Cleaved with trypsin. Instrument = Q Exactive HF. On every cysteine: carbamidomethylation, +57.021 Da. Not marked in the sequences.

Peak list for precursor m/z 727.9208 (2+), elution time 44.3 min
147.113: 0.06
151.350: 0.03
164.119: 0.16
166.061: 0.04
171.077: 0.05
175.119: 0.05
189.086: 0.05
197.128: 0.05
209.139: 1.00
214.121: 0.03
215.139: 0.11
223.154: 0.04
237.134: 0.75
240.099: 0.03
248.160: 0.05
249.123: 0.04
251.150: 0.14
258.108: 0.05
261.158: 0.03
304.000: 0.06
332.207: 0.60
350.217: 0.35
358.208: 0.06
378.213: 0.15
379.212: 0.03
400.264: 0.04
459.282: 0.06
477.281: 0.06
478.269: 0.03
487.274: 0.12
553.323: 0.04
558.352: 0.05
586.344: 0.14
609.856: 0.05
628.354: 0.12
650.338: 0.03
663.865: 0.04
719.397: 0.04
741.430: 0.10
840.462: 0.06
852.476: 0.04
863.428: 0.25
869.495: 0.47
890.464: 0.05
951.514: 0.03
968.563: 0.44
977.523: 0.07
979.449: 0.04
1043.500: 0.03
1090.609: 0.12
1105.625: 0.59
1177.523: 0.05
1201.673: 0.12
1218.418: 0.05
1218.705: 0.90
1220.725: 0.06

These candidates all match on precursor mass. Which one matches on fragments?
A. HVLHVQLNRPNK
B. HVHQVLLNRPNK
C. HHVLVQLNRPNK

Answer A: HVLHVQLNRPNK.

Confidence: near certain
Fragment assignments: 147.113 is y1, 209.139 is a2, 223.154 is int. LH-28, 237.134 is b2, 251.150 is int. LH, 261.158 is y2, 332.207 is b3-18, 350.217 is b3, 358.208 is y3, 459.282 is a4, 487.274 is b4, 553.323 is y9(2+), 558.352 is a5, 586.344 is b5, 609.856 is y10(2+), 628.354 is y5, 719.397 is p-17(2+), 741.430 is y6, 852.476 is y7-17, 869.495 is y7, 968.563 is y8, 1105.625 is y9, 1201.673 is y10-17, 1218.705 is y10